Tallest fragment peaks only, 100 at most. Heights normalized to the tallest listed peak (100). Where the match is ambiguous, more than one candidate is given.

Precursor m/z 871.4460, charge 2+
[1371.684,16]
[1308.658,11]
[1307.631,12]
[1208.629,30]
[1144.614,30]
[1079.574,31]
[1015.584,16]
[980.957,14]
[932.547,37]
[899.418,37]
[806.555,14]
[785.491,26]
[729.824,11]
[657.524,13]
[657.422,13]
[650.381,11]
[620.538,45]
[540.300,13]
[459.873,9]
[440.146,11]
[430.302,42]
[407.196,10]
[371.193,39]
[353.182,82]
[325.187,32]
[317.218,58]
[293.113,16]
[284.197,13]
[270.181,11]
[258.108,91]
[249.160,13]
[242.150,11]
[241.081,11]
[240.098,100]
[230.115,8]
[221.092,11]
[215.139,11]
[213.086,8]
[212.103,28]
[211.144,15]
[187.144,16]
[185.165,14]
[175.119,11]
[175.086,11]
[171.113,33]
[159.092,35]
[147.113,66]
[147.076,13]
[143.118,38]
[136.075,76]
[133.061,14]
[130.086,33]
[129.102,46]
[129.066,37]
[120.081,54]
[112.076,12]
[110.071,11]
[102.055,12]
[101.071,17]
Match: EQLYEM[Oxidation]FQNILGIK
P(correct): 0.99
Molecular formula: C79H124N18O24S; Theoretical neutral mass: 1740.8757 Da; Cleavages seen: 10 of 13; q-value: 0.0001; Source protein: Calcium-dependent secretion activator 1 (Cadps, Q80TJ1); Location: 269-282; Organism: Mus musculus; Stretches of unproven order: E1-Q2, N9-I10, G12-I13
Annotation:
Q immonium: 101.071
a(1): 102.055
F immonium: 120.081
y(1)-H2O: 129.102
y(1)-NH3: 130.086
Y immonium: 136.075
internal LG-CO: 143.118
y(1): 147.113
internal LG: 171.113
a(2): 230.115
b(2)-H2O: 240.098
b(2)-NH3: 241.081
internal QL: 242.150
b(2): 258.108
internal ILG: 284.197
internal YE: 293.113
y(3): 317.218
b(3)-H2O: 353.182
b(3): 371.193
y(4): 430.302
internal YEM[Oxidation]: 440.146
y(9)++: 540.300
y(6): 657.422
y(7): 785.491
y(8): 932.547
y(9): 1079.574
y(10): 1208.629
y(11): 1371.684

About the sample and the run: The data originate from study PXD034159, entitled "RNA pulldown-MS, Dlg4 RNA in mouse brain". Derived from Mus musculus. Recorded for this sample: material: brain lysate; extract: RNA pulldown eluate (biotin elution). Proteins were digested with trypsin. For these measurements the instrument was Q Exactive HF.